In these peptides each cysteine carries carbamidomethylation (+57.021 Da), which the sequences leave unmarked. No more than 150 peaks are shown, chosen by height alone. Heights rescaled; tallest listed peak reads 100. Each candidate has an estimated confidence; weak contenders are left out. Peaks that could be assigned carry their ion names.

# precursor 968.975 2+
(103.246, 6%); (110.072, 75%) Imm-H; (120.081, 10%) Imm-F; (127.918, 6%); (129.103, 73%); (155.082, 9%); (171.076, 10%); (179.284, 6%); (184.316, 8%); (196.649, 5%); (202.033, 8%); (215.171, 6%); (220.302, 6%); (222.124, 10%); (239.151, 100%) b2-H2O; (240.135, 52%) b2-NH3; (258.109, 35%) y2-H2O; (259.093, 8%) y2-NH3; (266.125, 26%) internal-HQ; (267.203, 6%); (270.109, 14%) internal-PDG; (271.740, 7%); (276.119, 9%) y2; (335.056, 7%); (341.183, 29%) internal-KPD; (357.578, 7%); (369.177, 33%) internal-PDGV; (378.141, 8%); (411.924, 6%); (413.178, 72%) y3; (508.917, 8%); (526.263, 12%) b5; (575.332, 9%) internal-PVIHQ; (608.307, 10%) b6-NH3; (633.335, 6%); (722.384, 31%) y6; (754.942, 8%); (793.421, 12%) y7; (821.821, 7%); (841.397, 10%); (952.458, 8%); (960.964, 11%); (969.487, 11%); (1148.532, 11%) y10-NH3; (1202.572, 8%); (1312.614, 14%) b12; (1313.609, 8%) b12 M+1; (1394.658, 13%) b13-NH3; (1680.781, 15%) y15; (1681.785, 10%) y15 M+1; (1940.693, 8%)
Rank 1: QKPDGVFQEDAPVIHQE [90%]
PTMs: none | Bonds covered: 7 of 16 | Protein match: Complement C3 (C3, P01024) | Organism: Homo sapiens | Neutral mass: 1935.935 Da | Peptide ends: one end was not made by the enzyme | Residues whose order the peaks leave open: Q1-K2, P3-G5, V6-D10, V13-I14, Q16-E17

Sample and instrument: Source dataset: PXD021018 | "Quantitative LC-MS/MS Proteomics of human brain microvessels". Organism of origin: Homo sapiens. Brain microvessel protein solubilised with sodium deoxycholate, FASP digestion with Lys-C and trypsin, C18 desalting; 180 min reversed-phase gradient on UltiMate 3000 nanoLC coupled to Q Exactive HF, positive mode data-dependent acquisition. The sample: material: brain microvessels; extract: tryptic peptides (FASP). The digestion used trypsin. The fragmentation method was HCD, and the measurements were made on Q Exactive HF.